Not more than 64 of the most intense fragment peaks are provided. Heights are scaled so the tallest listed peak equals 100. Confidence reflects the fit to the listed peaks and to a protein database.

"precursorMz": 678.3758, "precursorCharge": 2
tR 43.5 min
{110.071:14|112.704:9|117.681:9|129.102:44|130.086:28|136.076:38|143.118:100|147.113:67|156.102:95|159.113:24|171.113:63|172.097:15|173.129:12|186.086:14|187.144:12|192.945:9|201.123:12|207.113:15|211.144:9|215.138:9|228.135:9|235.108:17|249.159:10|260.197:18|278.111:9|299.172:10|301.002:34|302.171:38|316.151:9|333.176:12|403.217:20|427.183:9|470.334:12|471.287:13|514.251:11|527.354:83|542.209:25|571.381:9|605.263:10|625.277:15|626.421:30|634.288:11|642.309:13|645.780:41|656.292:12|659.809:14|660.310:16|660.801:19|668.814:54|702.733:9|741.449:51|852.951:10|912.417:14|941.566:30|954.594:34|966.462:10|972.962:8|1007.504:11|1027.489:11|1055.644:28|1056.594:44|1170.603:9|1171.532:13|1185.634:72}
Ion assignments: 147.113 -> y1 +K | 260.197 -> y2 +I | 470.334 -> y4 +PL | 527.354 -> y5 +G | 626.421 -> y6 +V | 741.449 -> y7 +D | 941.566 -> y8 +K[+72.0211] | 471.287 -> y8++ | 1056.594 -> y9 +D | 1185.634 -> y10 +E | 171.113 -> b2 +AV | 129.102 -> y1-H2O | 130.086 -> y1-NH3 | 143.118 -> a2
Possible peptides:
1. AVEDK[+72.0211]DVGPLIK (90%)
Mods: lactylation on K5; Elemental formula: C60H102N14O21; Precursor mass error: +2.0 ppm; Share of listed intensity explained: 43%; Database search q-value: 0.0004; Observed mass: 1354.737 Da; Stretches of unproven order: A1-V2, P9-L10

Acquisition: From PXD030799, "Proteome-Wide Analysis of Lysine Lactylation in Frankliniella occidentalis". organism=Frankliniella sp. BIOUG14947-G11. Digest: trypsin. Instrument: Q Exactive HF (fragmentation by HCD).